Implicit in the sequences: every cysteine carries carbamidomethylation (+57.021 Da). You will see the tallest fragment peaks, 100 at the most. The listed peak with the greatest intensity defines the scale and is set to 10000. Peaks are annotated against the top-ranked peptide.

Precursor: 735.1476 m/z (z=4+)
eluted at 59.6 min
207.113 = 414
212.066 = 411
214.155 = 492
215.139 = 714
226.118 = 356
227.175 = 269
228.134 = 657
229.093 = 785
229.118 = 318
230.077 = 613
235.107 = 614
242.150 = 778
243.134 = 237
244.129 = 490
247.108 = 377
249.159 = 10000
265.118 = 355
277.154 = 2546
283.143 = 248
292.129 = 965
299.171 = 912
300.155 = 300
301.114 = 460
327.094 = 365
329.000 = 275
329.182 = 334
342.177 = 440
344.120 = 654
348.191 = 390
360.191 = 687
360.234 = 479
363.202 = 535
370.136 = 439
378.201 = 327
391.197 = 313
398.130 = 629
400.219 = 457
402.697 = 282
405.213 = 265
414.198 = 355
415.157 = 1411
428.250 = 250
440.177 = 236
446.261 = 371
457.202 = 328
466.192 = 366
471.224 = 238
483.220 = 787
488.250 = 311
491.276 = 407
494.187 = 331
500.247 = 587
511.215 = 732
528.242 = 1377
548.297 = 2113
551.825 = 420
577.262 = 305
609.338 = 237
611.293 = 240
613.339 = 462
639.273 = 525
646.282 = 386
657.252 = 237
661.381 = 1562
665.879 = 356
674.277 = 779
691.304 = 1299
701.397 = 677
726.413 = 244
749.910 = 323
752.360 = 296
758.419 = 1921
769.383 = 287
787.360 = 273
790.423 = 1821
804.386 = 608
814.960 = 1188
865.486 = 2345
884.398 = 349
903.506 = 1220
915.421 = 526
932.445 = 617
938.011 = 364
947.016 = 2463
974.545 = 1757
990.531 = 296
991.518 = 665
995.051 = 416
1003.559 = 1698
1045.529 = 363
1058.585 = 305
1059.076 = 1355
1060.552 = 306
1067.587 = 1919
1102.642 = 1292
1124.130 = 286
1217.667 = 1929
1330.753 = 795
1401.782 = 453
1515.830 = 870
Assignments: 360.234 -> y3 +GKR; 491.276 -> y4 +M; 548.297 -> y5 +G; 661.381 -> y6 +I; 790.423 -> y7 +E; 903.506 -> y8 +I; 974.545 -> y9 +A; 1102.642 -> y10 +K; 551.825 -> y10++; 1217.667 -> y11 +D; 609.338 -> y11++; 1330.753 -> y12 +I; 665.879 -> y12++; 1401.782 -> y13 +A; 701.397 -> y13++; 1515.830 -> y14 +N; 758.419 -> y14++; 814.960 -> y15++ +I; 865.486 -> y16++ +T; 947.016 -> y17++ +Y; 1003.559 -> y18++ +L; 1067.587 -> y19++ +Q; 1124.130 -> y20++ +I; 277.154 -> b2 +YI; 348.191 -> b3 +A; 577.262 -> b5 +DN; 691.304 -> b6 +N; 804.386 -> b7 +I; 932.445 -> b8 +Q; 1045.529 -> b9 +L; 749.910 -> y14-NH3++; 938.011 -> y17-H2O++; 995.051 -> y18-NH3++; 1058.585 -> y19-H2O++; 1059.076 -> y19-NH3++; 674.277 -> b6-NH3; 787.360 -> b7-NH3; 915.421 -> b8-NH3; 249.159 -> a2; 214.155 -> internal-IQ-CO; 215.139 -> internal-TI; 228.134 -> internal-NI; 229.093 -> internal-NN; 229.118 -> internal-ID; 230.077 -> internal-DN; 242.150 -> internal-IQ; 243.134 -> internal-IE; 244.129 -> internal-DK; 247.108 -> internal-YT-H2O; 265.118 -> internal-YT; 299.171 -> internal-INA; 300.155 -> internal-IAD; 301.114 -> internal-ADN; 329.182 -> internal-TIN; 342.177 -> internal-NNI; 344.120 -> internal-DNN; 360.191 -> internal-LYT-H2O; 378.201 -> internal-LYT; 400.219 -> internal-TINA; 405.213 -> internal-QLY; 414.198 -> internal-IADN; 415.157 -> internal-ADNN; 428.250 -> internal-AIDK; 457.202 -> internal-DNNI
Best hit: YIADNNIQLYTINAIDKAIEIGMGKR
Confidence: confident, 99%
PTMs: none | Molecular formula: C130H213N35O40S | Calculated monoisotopic mass: 2936.5430 Da | Source protein: Pyruvate:ferredoxin oxidoreductase (nifJ, C7GD83) | Organism: Roseburia intestinalis | Observed mass: 2936.561 Da | Residues whose order the peaks leave open: Y1-I2, D4-N5, G24-R26

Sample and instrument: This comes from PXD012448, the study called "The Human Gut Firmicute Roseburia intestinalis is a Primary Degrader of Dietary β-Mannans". Sample: Roseburia intestinalis L1-82. Sample conditions: strain: L1-82; genome: PRJNA30005; medium: YCFA with 0.5% glucose; time: mid-exponential phase. Proteins were digested with trypsin. Fragmentation was carried out by HCD, with Q Exactive as the instrument.